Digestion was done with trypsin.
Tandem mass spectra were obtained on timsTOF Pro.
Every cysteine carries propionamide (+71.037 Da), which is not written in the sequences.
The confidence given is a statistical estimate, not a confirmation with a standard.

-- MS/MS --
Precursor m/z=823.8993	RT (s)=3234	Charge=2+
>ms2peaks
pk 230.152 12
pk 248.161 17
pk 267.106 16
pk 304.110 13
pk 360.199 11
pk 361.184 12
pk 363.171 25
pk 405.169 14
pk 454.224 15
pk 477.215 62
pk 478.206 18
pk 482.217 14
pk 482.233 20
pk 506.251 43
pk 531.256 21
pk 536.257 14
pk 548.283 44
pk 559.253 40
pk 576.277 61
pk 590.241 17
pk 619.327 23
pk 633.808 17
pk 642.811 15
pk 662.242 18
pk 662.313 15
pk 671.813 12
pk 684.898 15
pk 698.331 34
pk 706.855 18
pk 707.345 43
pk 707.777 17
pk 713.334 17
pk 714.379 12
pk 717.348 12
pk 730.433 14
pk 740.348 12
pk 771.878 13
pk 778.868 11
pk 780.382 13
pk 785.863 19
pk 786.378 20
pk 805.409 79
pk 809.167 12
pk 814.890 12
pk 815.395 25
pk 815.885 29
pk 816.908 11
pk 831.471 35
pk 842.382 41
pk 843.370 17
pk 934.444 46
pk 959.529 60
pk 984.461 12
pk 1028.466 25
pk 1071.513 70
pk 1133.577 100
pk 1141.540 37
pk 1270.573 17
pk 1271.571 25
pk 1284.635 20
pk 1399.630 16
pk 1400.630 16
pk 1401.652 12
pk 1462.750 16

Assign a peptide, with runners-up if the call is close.
SFQNVHEWLEETK
Match confidence: 99%

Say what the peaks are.
248.161: y2
506.251: y4
619.327: y5
805.409: y6
934.444: y7
1071.513: y8
536.257: y8++
1284.635: y10
642.811: y10++
706.855: y11++
780.382: y12++
363.171: b3
477.215: b4
576.277: b5
713.334: b6
842.382: b7
1028.466: b8
1141.540: b9
1270.573: b10
1399.630: b11
230.152: y2-H2O
633.808: y10-H2O++
698.331: y11-NH3++
771.878: y12-NH3++
559.253: b5-NH3
548.283: a5
814.890: prec-H2O++
815.395: prec-NH3++
1271.571: b10 M+1
1400.630: b11 M+1

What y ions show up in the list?
y2, y4, y5, y6, y7, y8, y10, y11 and y12.

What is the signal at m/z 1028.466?
The peak at m/z 1028.466 belongs to b8, i.e. the first 8 residues (SFQNVHEW), charge 1+.